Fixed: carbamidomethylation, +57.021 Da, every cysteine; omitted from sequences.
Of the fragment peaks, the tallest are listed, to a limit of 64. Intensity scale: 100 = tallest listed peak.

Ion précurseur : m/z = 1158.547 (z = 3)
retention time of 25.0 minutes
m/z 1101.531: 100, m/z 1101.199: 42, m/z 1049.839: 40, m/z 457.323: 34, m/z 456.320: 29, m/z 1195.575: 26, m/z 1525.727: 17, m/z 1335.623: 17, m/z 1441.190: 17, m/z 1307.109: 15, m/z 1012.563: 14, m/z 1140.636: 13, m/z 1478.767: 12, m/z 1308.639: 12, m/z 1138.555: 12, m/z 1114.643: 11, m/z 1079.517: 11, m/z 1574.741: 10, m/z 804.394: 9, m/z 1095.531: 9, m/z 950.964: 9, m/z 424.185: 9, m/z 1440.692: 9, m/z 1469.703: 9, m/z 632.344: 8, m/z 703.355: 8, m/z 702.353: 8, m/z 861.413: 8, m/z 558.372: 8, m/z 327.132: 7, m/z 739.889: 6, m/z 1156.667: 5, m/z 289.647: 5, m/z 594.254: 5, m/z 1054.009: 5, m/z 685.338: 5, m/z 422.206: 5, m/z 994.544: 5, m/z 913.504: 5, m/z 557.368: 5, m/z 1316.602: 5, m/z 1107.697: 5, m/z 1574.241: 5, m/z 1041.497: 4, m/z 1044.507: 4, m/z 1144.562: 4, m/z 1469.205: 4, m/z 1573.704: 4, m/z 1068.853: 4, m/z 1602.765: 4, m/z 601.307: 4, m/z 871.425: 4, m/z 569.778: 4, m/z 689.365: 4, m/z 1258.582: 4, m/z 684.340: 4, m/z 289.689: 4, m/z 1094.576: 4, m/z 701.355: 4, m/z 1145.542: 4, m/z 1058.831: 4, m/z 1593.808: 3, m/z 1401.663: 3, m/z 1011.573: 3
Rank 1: GDPGPP[+15.9949]GPIGPP[+15.9949]GGMP[+15.9949]GSP[+15.9949]GHDGLIGPP[+15.9949]GPP[+15.9949]GERGDK (prob. 35%)
Measured neutral mass: 3472.619 Da
Labelled peaks:
b4+: 327.132
int(PGPP[+15.9949]G): 422.206
b5+: 424.185
y11++: 569.778
b7+: 594.254
y15++: 739.889
b9+: 804.394
b10+: 861.413
y8+: 871.425
y19++: 950.964
y10+: 1041.497
y22++: 1079.517
y35+++: 1101.199
y35+++ isotope: 1101.531
y11+: 1138.555
y12+: 1195.575
y26++: 1258.582
y27++: 1307.109
b15+: 1316.602
y28++: 1335.623
y30++: 1440.692
y30++ isotope: 1441.190
y31++: 1469.205
y31++ isotope: 1469.703
y15+: 1478.767
y32++: 1525.727
b18+: 1573.704
y33++: 1574.241
y33++ isotope: 1574.741
y16+: 1593.808
y34++: 1602.765

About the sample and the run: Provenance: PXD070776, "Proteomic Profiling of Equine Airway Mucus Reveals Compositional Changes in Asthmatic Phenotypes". The origin of the sample is Equus caballus. Experimental condition: material: airway mucus from bronchoalveolar lavage fluid; extract: Alcian Blue precipitated mucus pellet, FASP tryptic digest. Digestion enzyme: trypsin. Spectra were acquired by HCD fragmentation; the instrument was Q Exactive HF.